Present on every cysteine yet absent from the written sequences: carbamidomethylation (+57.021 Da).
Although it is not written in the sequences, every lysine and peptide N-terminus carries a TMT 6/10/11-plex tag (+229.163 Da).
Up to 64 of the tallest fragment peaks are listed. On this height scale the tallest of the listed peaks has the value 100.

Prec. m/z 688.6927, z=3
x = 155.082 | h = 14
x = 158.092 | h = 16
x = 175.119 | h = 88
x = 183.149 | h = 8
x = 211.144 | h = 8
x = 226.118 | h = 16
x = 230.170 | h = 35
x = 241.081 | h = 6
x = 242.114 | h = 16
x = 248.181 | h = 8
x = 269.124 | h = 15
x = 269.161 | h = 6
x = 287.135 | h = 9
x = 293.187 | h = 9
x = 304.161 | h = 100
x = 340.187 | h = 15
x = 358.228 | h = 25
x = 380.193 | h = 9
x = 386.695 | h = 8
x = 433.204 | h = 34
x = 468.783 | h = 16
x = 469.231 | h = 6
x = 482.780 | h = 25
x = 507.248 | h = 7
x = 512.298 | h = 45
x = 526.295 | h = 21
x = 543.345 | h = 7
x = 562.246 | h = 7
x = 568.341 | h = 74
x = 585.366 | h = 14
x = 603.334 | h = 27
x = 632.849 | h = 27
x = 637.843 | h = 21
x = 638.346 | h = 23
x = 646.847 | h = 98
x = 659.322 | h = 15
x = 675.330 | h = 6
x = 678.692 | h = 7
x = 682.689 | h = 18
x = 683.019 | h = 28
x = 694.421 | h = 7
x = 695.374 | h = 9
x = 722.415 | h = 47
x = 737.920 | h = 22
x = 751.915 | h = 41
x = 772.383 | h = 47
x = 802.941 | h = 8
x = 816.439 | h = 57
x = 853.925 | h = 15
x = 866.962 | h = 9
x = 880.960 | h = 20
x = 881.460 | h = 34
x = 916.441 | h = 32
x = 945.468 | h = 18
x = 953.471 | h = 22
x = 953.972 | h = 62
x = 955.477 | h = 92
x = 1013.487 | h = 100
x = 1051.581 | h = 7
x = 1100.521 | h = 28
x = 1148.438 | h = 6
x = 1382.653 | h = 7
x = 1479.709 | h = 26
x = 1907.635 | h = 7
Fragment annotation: 155.082 = internal-PG | 158.092 = y1-NH3+ | 175.119 = y1+ | 183.149 = internal-PL-CO | 211.144 = internal-PL | 226.118 = internal-PQ | 230.170 = whole tag | 242.114 = internal-SPG | 287.135 = y2-NH3+ | 293.187 = b3++ | 304.161 = y2+ | 340.187 = internal-PLE | 358.228 = b1+ | 380.193 = internal-PGPQ | 386.695 = y6++ | 433.204 = y3+ | 469.231 = internal-PLEE | 482.780 = b7++ | 507.248 = y9++ | 526.295 = b8++ | 562.246 = y4+ | 568.341 = b3-NH3+ | 585.366 = b3+ | 603.334 = b10++ | 637.843 = b11-H2O++ | 638.346 = b11-H2O++ isotope | 646.847 = b11++ | 675.330 = y5+ | 682.689 = precursor-H2O+++ | 683.019 = precursor-NH3+++ | 695.374 = b12++ | 722.415 = b5-NH3+ | 751.915 = b13++ | 772.383 = y6+ | 816.439 = b14++ | 853.925 = y16++ | 880.960 = b15++ | 881.460 = b15++ isotope | 916.441 = y8+ | 1013.487 = y9+ | 1051.581 = b8+ | 1100.521 = y10+ | 1382.653 = y13+ | 1479.709 = y14+
Interpretation: QARPGPQSPGSPLEEER [99%]
PTMs: only the fixed ones | Molecular formula: C84[13C]4H143N26[15N]O30 | Calculated monoisotopic mass: 2063.0599 Da | Backbone bonds with an ion: 13 of 16 | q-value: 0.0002 | Observed mass: 2063.056 Da | Order not shown by the fragments: A2-R3, G5-Q7

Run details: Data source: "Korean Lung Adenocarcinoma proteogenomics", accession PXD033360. The biological source of the sample is Homo sapiens. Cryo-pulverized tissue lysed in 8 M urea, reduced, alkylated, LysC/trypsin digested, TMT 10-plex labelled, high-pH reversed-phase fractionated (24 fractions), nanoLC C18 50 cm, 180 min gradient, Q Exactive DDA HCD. Conditions of this sample: material: lung tissue; clinical group: never-smoker lung adenocarcinoma without EGFR or ALK alteration; extract: tryptic peptides, high-pH reversed-phase fraction, global proteome; fraction: 13. Enzymatic digestion was performed using trypsin. Fragmentation: HCD; instrument: Q Exactive.